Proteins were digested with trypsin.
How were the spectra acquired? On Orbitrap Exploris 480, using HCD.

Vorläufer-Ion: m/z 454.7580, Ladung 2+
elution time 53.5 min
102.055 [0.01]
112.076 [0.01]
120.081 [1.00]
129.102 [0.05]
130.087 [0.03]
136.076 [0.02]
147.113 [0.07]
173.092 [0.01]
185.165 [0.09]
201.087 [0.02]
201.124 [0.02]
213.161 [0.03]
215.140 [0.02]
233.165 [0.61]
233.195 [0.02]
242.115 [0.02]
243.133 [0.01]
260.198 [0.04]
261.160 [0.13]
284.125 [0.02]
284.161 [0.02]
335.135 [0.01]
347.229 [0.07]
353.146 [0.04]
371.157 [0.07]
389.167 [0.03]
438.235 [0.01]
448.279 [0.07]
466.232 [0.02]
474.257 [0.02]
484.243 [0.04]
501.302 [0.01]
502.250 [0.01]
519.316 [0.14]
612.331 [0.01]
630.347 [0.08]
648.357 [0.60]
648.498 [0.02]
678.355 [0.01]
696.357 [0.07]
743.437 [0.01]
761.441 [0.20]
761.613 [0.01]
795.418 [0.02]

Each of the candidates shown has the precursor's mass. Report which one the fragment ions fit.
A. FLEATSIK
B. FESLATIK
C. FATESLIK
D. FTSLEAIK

A, peptide FLEATSIK. Per candidate, the matched b and y ions number 8 for A, 3 for B, 3 for C and 3 for D.

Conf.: 99%
Ion assignments:
120.081: imm. F
233.165: a2
648.357: y6
761.441: y7
519.316: y5
261.160: b2
630.347: y6-H2O
147.113: y1
448.279: y4
347.229: y3
129.102: y1-H2O
260.198: y2
130.087: y1-NH3
389.167: internal EATS
215.140: internal LE-CO
201.087: internal EA
201.124: internal SI
743.437: y7-H2O
173.092: internal AT
243.133: internal LE
102.055: imm. E
501.302: y5-H2O